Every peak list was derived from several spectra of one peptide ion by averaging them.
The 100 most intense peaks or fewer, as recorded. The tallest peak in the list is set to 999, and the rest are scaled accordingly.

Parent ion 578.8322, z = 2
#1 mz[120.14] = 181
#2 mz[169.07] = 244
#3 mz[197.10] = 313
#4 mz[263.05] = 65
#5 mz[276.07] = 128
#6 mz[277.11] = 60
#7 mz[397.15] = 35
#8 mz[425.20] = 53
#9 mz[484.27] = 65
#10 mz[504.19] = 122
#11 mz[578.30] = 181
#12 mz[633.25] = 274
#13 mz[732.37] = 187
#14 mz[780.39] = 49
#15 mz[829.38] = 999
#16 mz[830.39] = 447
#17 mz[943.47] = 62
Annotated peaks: 276.07: y2, 504.19: y4, 633.25: y5, 732.37: y6, 829.38: y7, 425.20: b4, 197.10: b2-H2O, 397.15: a4, 830.39: y7 M+1
First choice: LTIPVEVETR - 99%
PTMs: none
Theoretical neutral mass: 1155.6499 Da
Share of listed intensity explained: 74%
Cleavages seen: 5 of 9

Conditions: Derived from Zea mays. For these spectra the fragmentation method was HCD. Fragments were measured at unit resolution, so match them within 0.5 m/z.